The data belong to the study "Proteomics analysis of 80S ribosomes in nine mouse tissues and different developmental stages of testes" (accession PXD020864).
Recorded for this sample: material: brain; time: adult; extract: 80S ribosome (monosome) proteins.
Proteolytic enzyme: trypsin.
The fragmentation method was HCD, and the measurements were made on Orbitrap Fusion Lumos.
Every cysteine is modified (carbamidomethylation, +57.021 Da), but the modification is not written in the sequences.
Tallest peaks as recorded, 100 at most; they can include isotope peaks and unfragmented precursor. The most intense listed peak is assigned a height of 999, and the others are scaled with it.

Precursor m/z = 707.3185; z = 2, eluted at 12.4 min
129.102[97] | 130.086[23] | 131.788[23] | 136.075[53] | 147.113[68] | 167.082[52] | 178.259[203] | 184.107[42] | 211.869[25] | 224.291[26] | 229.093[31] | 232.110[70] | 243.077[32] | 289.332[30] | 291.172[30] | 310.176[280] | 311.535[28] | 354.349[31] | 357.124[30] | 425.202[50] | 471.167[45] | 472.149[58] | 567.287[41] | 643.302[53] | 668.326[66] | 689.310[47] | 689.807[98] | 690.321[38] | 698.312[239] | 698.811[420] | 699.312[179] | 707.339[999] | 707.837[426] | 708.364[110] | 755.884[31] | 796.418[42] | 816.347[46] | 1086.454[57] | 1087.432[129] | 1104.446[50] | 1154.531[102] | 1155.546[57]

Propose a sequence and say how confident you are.
1) QMNDEKTAADYK, probability 99%

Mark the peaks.
| m/z | ion |
|---|---|
| 129.102 | y1-H2O |
| 130.086 | y1-NH3 |
| 136.075 | imm(Y) |
| 147.113 | y1 |
| 232.110 | a2 |
| 243.077 | b2-NH3 |
| 310.176 | y2 |
| 357.124 | b3-NH3 |
| 425.202 | y3 |
| 471.167 | b4-H2O |
| 472.149 | b4-NH3 |
| 668.326 | y6 |
| 698.312 | p-H2O(2+) |
| 698.811 | p-NH3(2+) |
| 699.312 | p-NH3(2+) iso1 |
| 796.418 | y7 |
| 1086.454 | b10-H2O |
| 1087.432 | b10-NH3 |
| 1154.531 | y10 |